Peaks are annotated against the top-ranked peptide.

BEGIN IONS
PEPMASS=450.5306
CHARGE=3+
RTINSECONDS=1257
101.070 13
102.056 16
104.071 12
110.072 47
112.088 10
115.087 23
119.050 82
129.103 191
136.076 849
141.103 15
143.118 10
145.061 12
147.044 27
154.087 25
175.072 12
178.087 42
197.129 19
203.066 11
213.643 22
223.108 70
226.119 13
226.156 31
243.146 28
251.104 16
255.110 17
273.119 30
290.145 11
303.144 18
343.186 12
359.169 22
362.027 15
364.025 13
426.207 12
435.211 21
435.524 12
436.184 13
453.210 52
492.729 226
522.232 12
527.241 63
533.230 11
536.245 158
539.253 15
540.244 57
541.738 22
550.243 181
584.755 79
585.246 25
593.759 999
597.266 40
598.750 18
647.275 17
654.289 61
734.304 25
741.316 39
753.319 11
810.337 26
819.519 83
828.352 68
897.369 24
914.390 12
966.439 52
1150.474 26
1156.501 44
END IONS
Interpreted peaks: 290.145 = y2 +RD, 453.210 = y3 +Y, 540.244 = y4 +S, 597.266 = y5 +G, 654.289 = y6 +G, 741.316 = y7 +S, 828.352 = y8 +S, 492.729 = y9²⁺ +R, 550.243 = y10²⁺ +D, 593.759 = y11²⁺ +S, 251.104 = b2 +YS, 522.232 = b4 +DR, 753.319 = b7 +SSG, 810.337 = b8 +G, 897.369 = b9 +S, 273.119 = y2-NH3, 436.184 = y3-NH3, 966.439 = y9-H2O, 541.738 = y10-NH3²⁺, 584.755 = y11-H2O²⁺, 585.246 = y11-NH3²⁺, 223.108 = a2, 145.061 = int SG, 175.072 = int SS, 203.066 = int SD, 359.169 = int SDR, 112.088 = imm. R-NH3, 136.076 = imm. Y
Sequences that fit:
1. YSDRSSGGSYRD (very high)
Formula: C54H80N18O23
Share of listed intensity explained: 71%
Cleavages seen: 10 of 11
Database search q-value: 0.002
From protein: Cold-inducible RNA-binding protein (CIRBP, Q14011)
Observed mass: 1348.570 Da
Residues the ladder does not order: R11-D12

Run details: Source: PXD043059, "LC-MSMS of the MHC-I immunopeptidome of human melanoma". Sample origin: Homo sapiens. Sample conditions: extract: MHC class I immunoprecipitated peptides. There was no protease digestion in this experiment. Recorded on orbitrap.